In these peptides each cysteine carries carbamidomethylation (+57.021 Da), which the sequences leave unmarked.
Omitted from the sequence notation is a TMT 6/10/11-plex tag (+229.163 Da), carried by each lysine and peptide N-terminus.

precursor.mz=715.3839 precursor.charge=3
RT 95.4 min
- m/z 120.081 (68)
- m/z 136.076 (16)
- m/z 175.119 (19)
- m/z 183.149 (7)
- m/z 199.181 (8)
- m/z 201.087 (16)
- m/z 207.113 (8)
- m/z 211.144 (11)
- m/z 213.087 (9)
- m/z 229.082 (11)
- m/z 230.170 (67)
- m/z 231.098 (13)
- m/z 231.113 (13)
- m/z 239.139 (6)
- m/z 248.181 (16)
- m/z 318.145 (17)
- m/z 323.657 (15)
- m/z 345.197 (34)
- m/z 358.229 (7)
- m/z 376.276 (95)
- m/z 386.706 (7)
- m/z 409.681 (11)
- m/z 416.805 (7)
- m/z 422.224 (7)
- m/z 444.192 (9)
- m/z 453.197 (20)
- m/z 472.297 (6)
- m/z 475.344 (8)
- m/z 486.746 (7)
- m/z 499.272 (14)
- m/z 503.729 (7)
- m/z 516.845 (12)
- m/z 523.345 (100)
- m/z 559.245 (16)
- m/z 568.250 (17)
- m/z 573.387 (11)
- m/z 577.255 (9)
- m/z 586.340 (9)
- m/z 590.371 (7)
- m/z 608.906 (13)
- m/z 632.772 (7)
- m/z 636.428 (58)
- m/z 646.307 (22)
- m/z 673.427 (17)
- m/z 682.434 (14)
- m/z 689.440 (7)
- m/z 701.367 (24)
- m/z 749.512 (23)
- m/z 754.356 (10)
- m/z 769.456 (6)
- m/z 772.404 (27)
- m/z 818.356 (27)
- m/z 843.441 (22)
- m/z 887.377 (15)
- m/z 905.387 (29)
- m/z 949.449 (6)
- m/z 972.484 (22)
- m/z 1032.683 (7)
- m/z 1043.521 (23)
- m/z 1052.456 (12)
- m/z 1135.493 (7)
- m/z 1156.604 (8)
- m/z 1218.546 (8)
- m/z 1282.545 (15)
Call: DPGM[+15.9949]GDSFTELLLFK
Confidence: 99%
Calculated mass: 2143.1277 Da; Error: +1.0 ppm; Explained intensity: 55%; Cleavages seen: 11 of 14; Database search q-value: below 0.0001; Observed mass: 2143.130 Da; Order taken from the database: P2-G3, G5-D6, T9-E10
Assigned peaks: immonium F = 120.081; int TE-H2O = 213.087; tag ion = 230.170; int TE = 231.098; b1 = 345.197; y1 = 376.276; b3 = 499.272; y2 = 523.345; y3 = 636.428; b4 = 646.307; y4 = 749.512; b6-CH4SO = 754.356; b6 = 818.356; y13-NH3++ = 843.441; b7-H2O = 887.377; b7 = 905.387; b8 = 1052.456; b9-H2O = 1135.493; b10-CH4SO = 1218.546; b10 = 1282.545

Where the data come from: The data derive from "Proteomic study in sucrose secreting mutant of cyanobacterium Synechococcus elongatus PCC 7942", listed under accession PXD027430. Species sampled: Synechococcus elongatus PCC 7942 = FACHB-805. Proteomic analysis of a Synechococcus elongatus PCC 7942 strain engineered for inducible sucrose secretion, to see how sucrose export changes the proteome. Samples were TMT-labelled and pooled, so the single run holds several conditions mixed together. Recorded for this sample: strain: PCC 7942. Proteins were digested with trypsin. Mass spectrometer used: Q Exactive HF.